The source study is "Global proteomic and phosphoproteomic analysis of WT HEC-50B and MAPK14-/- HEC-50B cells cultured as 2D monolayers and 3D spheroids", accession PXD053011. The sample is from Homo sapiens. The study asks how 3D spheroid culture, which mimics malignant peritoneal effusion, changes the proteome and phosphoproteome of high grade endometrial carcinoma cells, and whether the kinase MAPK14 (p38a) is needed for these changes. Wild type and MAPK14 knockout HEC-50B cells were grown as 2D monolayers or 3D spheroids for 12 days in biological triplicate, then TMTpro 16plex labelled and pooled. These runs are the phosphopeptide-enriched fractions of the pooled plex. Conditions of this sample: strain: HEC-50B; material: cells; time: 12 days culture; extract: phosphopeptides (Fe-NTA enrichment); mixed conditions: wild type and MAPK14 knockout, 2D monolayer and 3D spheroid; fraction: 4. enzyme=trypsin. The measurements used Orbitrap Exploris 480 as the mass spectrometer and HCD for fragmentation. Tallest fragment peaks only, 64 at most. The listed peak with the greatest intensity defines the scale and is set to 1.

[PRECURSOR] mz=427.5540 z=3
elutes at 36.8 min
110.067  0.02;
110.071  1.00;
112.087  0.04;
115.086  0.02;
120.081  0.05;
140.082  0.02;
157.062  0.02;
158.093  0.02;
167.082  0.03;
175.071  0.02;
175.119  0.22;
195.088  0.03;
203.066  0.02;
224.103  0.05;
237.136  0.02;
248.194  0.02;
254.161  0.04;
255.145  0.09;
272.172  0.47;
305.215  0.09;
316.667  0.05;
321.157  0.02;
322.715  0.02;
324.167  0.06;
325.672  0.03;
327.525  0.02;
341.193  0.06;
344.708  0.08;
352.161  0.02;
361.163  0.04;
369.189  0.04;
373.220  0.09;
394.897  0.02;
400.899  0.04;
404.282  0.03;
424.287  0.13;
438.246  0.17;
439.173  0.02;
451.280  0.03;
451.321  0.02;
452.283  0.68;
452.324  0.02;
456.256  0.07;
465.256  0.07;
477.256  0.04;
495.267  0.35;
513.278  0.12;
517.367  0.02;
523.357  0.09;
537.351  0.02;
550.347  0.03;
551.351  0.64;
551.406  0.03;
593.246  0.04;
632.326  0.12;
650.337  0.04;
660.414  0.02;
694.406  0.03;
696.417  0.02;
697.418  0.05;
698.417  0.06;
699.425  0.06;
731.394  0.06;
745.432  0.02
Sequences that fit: {"(tmtpro)-FVHGPS(ph)PR": 0.99}
PTMs: a TMTpro tag on the N-terminus and phosphorylation on S6 | Chemical formula: C49[13C]7H87N14[15N]2O16P | Monoisotopic mass: 1279.6399 Da | Cleavages seen: 7 of 7 | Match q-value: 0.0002 | Protein: Zinc finger CCCH domain-containing protein 13 (ZC3H13, Q5T200) | Residues: 59-66 | Measured neutral mass: 1279.640 Da
Fragment ions: imm. H = 110.07, imm. R-NH3 = 112.09, imm. F = 120.08, y1-NH3 = 158.09, y1 = 175.12, int. HG = 195.09, int. VH = 237.14, y2-H2O = 254.16, y2-NH3 = 255.15, y2 = 272.17, intact tag = 305.22, y6-H3PO4^2 = 316.67, y3-H3PO4 = 341.19, b3^2 = 344.71, b4^2 = 373.22, precursor-H3PO4^3 = 394.90, a1 = 424.29, y4-H3PO4 = 438.25, y3 = 439.17, b1 = 452.28, b6-H3PO4^2 = 456.26, y5-H3PO4 = 495.27, a2 = 523.36, b2 = 551.35, y5 = 593.25, y6-H3PO4 = 632.33, a3 = 660.41, y7-H3PO4 = 731.39, b4 = 745.43